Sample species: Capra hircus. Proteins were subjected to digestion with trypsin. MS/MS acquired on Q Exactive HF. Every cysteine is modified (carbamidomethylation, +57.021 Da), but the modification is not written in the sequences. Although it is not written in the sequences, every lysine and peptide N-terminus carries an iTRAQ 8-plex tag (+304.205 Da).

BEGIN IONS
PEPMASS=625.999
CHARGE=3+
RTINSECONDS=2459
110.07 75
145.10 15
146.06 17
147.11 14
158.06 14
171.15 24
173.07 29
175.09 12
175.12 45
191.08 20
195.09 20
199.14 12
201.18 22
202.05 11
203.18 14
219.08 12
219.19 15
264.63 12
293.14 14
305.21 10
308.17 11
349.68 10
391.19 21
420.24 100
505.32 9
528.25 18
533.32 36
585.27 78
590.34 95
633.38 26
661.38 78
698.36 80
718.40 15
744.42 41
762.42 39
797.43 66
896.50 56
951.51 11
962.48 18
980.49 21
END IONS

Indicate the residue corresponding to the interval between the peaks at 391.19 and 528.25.
The match is histidine (H): gap 137.06, residue mass 137.06.

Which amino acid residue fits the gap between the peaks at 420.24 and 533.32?
A difference of 113.08 is observed; it matches leucine or isoleucine (L/I), residue mass 113.08.

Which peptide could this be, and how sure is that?
DLGATW[+31.9898]VVLGHSER
Estimated confidence: 0.90

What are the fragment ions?
110.07 -> imm H, 171.15 -> int VV-CO, 175.12 -> y(1)+, 195.09 -> int GH, 199.14 -> int VV, 264.63 -> y(4)++, 293.14 -> y(5)++, 308.17 -> int LGH, 349.68 -> y(6)++, 391.19 -> y(3)+, 420.24 -> b(1)+, 505.32 -> a(2)+, 528.25 -> y(4)+, 533.32 -> b(2)+, 585.27 -> y(5)+, 590.34 -> b(3)+, 633.38 -> a(4)+, 661.38 -> b(4)+, 698.36 -> y(6)+, 744.42 -> b(5)-H2O+, 762.42 -> b(5)+, 797.43 -> y(7)+, 896.50 -> y(8)+, 962.48 -> b(6)-H2O+, 980.49 -> b(6)+

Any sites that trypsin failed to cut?
There are none.

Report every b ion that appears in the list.
b1, b2, b3, b4, b5 and b6.